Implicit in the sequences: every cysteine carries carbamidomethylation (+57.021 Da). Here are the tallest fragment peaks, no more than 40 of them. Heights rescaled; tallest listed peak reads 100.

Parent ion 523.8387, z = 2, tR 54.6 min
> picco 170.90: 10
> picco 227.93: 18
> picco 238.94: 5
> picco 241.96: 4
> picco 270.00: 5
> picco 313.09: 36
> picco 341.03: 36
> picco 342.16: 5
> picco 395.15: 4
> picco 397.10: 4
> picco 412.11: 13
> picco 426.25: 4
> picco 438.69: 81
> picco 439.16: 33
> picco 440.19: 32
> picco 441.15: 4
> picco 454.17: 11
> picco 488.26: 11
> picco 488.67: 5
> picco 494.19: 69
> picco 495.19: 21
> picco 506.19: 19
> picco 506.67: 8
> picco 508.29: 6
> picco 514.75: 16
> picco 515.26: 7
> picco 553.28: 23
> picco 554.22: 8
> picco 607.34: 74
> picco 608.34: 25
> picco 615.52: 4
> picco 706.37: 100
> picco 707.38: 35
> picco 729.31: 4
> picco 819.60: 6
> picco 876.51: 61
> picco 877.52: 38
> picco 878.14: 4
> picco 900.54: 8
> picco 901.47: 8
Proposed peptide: AVGLVLPHLK
Estimated confidence: near certain
Mods: none
Precursor error: -1.9 ppm
Bonds covered: 8 of 9
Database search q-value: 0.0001
Neutral mass: 1045.663 Da
Stretches of unproven order: H8-L9
Fragment matches: y6+ at 706.37, y8++ at 438.69, y5+ at 607.34, y4+ at 494.19, y8+ at 876.51, y8+ 13C at 877.52, a4+ at 313.09, b4+ at 341.03, y6+ 13C at 707.38, y5+ 13C at 608.34, b6+ at 553.28, y4+ 13C at 495.19, b3+ at 227.93, precursor-H2O++ at 514.75, a5+ at 412.11, y9++ at 488.26, b2+ at 170.90, b6+ 13C at 554.22, b9+ at 900.54, y7+ at 819.60, y3+ at 397.10

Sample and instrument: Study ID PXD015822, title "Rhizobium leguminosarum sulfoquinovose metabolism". In terms of species, the sample is from Rhizobium cf. leguminosarum. Conditions of this sample: material: whole cell lysate; treatment: sulfoquinovose. The peptides come from proteins digested with trypsin. Mass spectrometer LTQ Orbitrap Elite, fragmentation CID. Expect fragment mass errors of up to 0.5 m/z.